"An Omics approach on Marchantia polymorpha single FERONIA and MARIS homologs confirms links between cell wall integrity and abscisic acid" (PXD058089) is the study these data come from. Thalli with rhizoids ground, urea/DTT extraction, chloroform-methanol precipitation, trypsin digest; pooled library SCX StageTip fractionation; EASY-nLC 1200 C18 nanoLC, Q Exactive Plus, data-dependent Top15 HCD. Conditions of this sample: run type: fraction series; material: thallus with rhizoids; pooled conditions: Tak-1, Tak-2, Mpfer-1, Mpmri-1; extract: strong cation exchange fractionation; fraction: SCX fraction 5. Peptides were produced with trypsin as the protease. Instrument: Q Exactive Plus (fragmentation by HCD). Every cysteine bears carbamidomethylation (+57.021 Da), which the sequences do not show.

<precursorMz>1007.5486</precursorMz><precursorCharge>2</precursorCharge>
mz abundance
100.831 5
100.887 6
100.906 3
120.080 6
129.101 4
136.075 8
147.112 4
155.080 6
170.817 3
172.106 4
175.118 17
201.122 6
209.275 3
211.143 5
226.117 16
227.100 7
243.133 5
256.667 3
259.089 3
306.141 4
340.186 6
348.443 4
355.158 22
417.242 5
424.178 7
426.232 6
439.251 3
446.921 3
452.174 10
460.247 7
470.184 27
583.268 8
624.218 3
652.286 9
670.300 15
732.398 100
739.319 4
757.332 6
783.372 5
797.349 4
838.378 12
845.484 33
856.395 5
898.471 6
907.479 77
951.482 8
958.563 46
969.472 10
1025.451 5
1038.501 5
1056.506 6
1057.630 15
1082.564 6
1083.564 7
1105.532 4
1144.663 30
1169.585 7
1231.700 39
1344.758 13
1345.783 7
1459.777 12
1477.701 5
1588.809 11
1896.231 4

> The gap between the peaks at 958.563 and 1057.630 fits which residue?
The match is valine (V): gap 99.067, residue mass 99.068.

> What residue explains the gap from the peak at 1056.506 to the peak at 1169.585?
A difference of 113.079 is observed; it matches leucine or isoleucine (L/I), residue mass 113.084.

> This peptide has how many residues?
19 residues in total.

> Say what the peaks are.
175.118 → y1
417.242 → y3
732.398 → y6
845.484 → y7
958.563 → y8
1057.630 → y9
1144.663 → y10
1231.700 → y11
907.479 → y17++
201.122 → b2
426.232 → b5
670.300 → b7
1056.506 → b11
1169.585 → b12
898.471 → y17-H2O++
652.286 → b7-H2O
1038.501 → b11-H2O
155.080 → internal PG
211.143 → internal LP
226.117 → internal PGA
243.133 → internal IE
355.158 → internal PGAE
470.184 → internal PGAED
583.268 → internal PGAEDL
120.080 → imm. F

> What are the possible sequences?
LSPGAEDLSSVLLPAFIER
Conf.: very strong
Competing matches: n/a

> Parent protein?
Glycosyltransferase (AXG93_406s1040, A0A176VB69), residues 308 to 326 (not unique: other genes encoding it, 1).

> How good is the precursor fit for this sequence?
The error is +2.2 ppm relative to the theoretical m/z of 1007.5464.

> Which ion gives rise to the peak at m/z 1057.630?
That peak, m/z 1057.630, is y9: the last 9 residues (VLLPAFIER), charge 1+.